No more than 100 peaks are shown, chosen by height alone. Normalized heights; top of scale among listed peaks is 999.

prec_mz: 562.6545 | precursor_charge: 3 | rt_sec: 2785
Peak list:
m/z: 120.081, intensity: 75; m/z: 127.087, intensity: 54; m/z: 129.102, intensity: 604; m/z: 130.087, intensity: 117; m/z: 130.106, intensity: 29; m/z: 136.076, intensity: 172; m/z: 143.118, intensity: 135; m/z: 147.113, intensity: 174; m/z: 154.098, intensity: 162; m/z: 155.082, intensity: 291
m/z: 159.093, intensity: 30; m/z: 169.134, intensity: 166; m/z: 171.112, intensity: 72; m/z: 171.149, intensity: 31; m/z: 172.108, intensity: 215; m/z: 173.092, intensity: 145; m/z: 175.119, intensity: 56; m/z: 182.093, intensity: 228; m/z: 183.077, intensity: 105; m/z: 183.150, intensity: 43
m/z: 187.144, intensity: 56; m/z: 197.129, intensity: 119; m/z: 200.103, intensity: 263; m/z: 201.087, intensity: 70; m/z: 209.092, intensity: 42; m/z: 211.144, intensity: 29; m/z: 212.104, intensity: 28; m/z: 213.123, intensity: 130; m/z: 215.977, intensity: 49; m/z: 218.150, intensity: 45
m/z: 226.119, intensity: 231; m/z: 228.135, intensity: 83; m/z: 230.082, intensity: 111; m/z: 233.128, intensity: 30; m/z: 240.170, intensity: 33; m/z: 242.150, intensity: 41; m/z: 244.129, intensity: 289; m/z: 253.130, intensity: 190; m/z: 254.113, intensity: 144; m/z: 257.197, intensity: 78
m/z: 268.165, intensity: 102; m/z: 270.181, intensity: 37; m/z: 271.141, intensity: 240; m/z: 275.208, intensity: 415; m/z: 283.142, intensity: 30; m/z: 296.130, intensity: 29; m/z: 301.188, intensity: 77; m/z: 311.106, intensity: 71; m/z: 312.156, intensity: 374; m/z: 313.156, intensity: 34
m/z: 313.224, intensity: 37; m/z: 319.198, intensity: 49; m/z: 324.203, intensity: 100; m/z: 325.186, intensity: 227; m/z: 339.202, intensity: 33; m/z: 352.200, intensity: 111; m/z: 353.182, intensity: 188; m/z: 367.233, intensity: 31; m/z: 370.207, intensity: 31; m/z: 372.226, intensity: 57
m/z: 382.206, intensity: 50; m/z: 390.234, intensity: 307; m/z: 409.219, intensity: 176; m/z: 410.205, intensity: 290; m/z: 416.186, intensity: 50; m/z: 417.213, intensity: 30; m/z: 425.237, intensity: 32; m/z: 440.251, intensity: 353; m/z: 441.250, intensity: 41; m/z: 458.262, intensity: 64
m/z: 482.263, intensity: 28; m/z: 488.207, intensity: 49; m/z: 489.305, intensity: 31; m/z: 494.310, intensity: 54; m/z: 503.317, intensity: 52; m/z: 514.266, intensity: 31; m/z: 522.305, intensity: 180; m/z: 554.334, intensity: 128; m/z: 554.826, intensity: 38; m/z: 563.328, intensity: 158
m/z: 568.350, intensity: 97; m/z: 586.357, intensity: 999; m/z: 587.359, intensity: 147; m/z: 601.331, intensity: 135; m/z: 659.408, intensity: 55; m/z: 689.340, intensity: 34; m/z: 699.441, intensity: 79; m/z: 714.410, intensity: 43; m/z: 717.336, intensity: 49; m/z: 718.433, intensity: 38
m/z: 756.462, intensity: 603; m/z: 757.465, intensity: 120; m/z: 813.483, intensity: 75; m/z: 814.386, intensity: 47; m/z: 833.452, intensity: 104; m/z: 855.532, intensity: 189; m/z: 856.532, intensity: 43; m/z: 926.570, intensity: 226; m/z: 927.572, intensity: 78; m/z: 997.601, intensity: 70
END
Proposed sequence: AETIKGIQDAGVIATAK
Match probability: 85%
PTMs: none
Precursor error: +3.4 ppm
Matched intensity: 15%
Backbone bonds with an ion: 7 of 16
Protein: Probable beta-glucosidase A (bglA, Q4WJJ3)
Residues: 184-200
Neutral mass: 1684.942 Da
Residues the ladder does not order: A1-E2, T3-A10, G11-V12
Fragment matches:
129.10	y1-18
130.09	y1-17
130.11	y1-18 isotope
147.11	y1
173.09	a2
183.08	b2-18
201.09	b2
218.15	y2
301.19	y3-18
319.20	y3
372.23	y4-18
390.23	y4
503.32	y5
659.41	y7

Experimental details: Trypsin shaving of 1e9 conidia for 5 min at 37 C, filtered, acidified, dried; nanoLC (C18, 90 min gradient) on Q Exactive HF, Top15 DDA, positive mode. Experimental condition: material: conidial surface peptides (trypsin shaving); medium: potato dextrose agar. The protease used was trypsin. Instrument of acquisition: Q Exactive HF.